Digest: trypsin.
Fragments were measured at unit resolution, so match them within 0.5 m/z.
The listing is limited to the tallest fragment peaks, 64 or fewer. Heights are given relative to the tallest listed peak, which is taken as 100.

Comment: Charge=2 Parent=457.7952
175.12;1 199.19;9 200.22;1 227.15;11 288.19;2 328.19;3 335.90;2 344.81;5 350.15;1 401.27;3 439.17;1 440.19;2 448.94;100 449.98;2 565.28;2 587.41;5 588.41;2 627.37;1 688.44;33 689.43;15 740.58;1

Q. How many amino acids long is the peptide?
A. Residue count: 7.

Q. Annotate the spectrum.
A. y1 (175.12), y2 (288.19), y3 (401.27), y4 (587.41), y5 (688.44), y5(2+) (344.81), b2 (227.15), b3 (328.19), b5 (627.37), y5-18(2+) (335.90), a2 (199.19), parent-18(2+) (448.94), y4 13C (588.41), y5 13C (689.43)

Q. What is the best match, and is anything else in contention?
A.
1. LLTWLLR 99%

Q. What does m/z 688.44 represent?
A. m/z 688.44 corresponds to y5, i.e. the last 5 residues (TWLLR), charge 1+.